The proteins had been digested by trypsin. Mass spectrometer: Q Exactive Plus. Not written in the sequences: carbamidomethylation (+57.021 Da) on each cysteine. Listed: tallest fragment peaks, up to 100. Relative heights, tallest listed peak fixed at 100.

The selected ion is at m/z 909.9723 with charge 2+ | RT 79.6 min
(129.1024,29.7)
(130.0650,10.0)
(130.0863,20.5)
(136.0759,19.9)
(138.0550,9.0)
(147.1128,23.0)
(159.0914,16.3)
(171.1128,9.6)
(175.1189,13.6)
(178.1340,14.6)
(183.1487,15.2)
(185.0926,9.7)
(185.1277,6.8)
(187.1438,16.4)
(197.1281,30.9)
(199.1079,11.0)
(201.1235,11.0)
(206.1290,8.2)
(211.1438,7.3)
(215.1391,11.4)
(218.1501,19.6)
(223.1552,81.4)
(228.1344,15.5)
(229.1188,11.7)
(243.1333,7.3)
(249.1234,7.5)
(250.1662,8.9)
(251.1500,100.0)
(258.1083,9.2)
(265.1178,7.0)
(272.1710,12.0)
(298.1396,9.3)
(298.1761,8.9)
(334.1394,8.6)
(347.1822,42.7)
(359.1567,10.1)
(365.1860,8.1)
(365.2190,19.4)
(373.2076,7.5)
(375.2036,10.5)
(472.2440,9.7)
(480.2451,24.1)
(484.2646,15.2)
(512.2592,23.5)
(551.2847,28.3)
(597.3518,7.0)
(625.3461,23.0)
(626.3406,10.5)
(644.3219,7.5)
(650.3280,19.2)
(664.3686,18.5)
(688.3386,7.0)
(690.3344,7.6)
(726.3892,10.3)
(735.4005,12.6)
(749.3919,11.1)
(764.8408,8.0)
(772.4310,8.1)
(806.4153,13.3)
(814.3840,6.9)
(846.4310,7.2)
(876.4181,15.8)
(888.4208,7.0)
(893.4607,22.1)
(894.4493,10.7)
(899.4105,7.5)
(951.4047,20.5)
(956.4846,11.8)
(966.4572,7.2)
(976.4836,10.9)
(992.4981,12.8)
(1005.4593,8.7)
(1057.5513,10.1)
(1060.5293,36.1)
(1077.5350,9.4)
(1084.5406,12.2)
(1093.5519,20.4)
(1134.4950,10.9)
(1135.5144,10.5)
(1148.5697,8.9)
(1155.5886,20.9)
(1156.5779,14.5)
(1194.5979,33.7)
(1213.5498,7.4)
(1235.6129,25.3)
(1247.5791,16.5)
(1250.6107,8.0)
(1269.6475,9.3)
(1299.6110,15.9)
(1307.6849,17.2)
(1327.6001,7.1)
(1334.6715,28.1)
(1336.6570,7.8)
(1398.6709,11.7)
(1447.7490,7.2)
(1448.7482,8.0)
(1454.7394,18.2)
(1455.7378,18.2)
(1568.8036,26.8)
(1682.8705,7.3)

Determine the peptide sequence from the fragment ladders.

Given a precursor m/z of 909.9723 and a charge of 2+, the neutral mass equals 1817.930 Da.

For the y series, read from the C-terminus and start from water plus a proton (19.018):
y1 147.1128: +128.0950 = K
y2 218.1501: +71.0373 = A
y3 365.2190: +147.0689 = F
y4 480.2451: +115.0261 = D
y5 551.2847: +71.0396 = A
y6 664.3686: +113.0839 = L/I
y7 735.4005: +71.0319 = A
y9 992.4981: +257.0976 = tentatively A + W, or C(+57.02) + P, or E + Q, order unknown
y10 1093.5519: +101.0538 = T
y11 1194.5979: +101.0460 = T
y12 1307.6849: +113.0870 = L/I
y14 1568.8036: +261.1187 = tentatively F + N, order unknown
Last y ion to whole peptide (MH+): 250.13 = tentatively H + L/I, order unknown

b ladder, starting at 1.007 for a proton, read from the N-terminus:
b2 251.1500: +250.1427 = tentatively H + L/I, order unknown
b4 512.2592: +261.1092 = tentatively F + N, order unknown
b5 625.3461: +113.0869 = L/I
b6 726.3892: +101.0431 = T
b8 956.4846: +230.0954 = tentatively E + T, or M + V, order unknown
b9 1084.5406: +128.0560 = Q
b10 1155.5886: +71.0480 = A
b? 1454.7394: +299.1508 = tentatively L/I + W, order unknown
The gap from the last b ion to the whole peptide (MH+, less water) is 346.19, which corresponds to an unread stretch

b 956.4846 plus y 992.4981 differs from the neutral mass plus two protons by 129.04 = E

What the steps support is (250.1427 Da)(261.1092 Da)LTTEQALADFAK; they leave the rest open. Any L could be I.

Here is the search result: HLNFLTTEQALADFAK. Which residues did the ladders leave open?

250.1427 = HL (calculated 250.143)
261.1092 = NF (calculated 261.111)
The whole peptide comes to 1817.931 Da, against 1817.930 measured.

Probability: 0.99
Peaks accounted for:
y1-18: 129.1024
y1-17: 130.0863
y1: 147.1128
int AL: 185.1277
y2-17: 201.1235
y2: 218.1501
a2: 223.1552
int LN: 228.1344
b2: 251.1500
int EQ: 258.1083
int ADF: 334.1394
b3-18: 347.1822
int TEQ: 359.1567
y3: 365.2190
int LNF: 375.2036
y4: 480.2451
a4: 484.2646
b4: 512.2592
y5: 551.2847
a5: 597.3518
b5: 625.3461
y6: 664.3686
b6: 726.3892
y7: 735.4005
y8-17: 846.4310
b8: 956.4846
y9: 992.4981
b9: 1084.5406
y10: 1093.5519
b10: 1155.5886
y11: 1194.5979
y12: 1307.6849
b13: 1454.7394
b13 M+1: 1455.7378
y14: 1568.8036
Probable co-eluting peptide: LTTPTYGDLNHLVSATM(ox)SGVTTCLR, charge 3, m/z 908.78; its peaks: y1 175.1189, b2 215.1391, y5 650.3280, y7 806.4153, y12 1299.6110, y13 1398.6709